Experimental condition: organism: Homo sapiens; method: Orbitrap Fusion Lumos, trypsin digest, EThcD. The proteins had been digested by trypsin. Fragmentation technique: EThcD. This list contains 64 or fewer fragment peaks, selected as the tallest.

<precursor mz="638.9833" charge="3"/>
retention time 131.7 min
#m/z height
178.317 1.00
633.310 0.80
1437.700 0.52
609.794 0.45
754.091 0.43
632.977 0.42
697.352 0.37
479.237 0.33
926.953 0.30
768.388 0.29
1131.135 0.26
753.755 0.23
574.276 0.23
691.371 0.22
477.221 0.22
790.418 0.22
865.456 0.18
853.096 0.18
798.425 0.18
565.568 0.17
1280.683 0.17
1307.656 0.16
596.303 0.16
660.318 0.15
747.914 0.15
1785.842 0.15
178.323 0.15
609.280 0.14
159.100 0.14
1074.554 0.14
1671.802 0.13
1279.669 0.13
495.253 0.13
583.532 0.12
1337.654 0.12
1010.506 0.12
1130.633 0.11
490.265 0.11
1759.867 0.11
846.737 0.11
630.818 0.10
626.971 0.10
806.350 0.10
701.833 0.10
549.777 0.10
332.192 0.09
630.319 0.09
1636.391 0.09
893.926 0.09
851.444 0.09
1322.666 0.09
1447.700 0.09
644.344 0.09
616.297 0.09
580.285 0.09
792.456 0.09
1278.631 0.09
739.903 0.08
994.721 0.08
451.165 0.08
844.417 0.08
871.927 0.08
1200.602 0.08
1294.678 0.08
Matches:
  MNQAFDVVELATTYANK (0.99)
Mods: none; Calculated monoisotopic mass: 1913.9193 Da
Assignments:
ion	m/z
y3	332.192
z4	479.237
y4	495.253
z5	580.285
y5	596.303
c5	609.280
precursor-H2O+++	632.977
precursor-NH3+++	633.310
y6	697.352
y7	768.388
b7	806.350
z8	865.456
y9	1010.506
z12	1307.656
c13	1437.700
c15	1671.802
c16	1785.842